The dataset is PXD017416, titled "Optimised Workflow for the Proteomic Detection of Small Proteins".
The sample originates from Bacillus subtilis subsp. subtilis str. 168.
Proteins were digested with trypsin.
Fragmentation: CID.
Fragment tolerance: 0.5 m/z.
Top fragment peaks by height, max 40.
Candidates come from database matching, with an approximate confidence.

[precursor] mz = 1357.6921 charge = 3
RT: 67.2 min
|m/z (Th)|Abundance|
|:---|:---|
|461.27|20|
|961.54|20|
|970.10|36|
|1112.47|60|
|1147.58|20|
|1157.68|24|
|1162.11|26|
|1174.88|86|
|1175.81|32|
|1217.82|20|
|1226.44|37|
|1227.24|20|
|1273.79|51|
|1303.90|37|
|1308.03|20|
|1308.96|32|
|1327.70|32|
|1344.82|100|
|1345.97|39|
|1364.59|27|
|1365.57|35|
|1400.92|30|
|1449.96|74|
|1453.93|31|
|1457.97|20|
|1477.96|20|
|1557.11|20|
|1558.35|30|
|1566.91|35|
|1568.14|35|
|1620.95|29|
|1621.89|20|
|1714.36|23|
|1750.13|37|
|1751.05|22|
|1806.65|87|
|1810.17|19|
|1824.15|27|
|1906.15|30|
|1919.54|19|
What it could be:
#1 VIGVGGGGNNAVNRMIENE(cam)VQGVEYIAVNTDAQALNLSK	10%
#2 VIGVGGGGNNAVNRMIE(cam)NEVQGVEYIAVNTDAQALNLSK	10%
#3 VIGVGGGGNNAVNRM(cam)IENEVQGVEYIAVNTDAQALNLSK	10%
The fragments leave the site open.
Ions assigned for the leading candidate: 461.27: y4 | 970.10: b19^2 | 1112.47: b22^2 | 1157.68: y11-NH3 | 1174.88: y11 | 1175.81: y11 iso1 | 1226.44: b24^2 | 1273.79: y12 | 1308.03: b25^2 | 1344.82: y13 | 1345.97: y13 iso1 | 1364.59: b26^2 | 1457.97: y14 | 1557.11: b30^2 | 1620.95: y15 | 1750.13: y16 | 1751.05: y16 iso1 | 1906.15: y18 | 1919.54: b37^2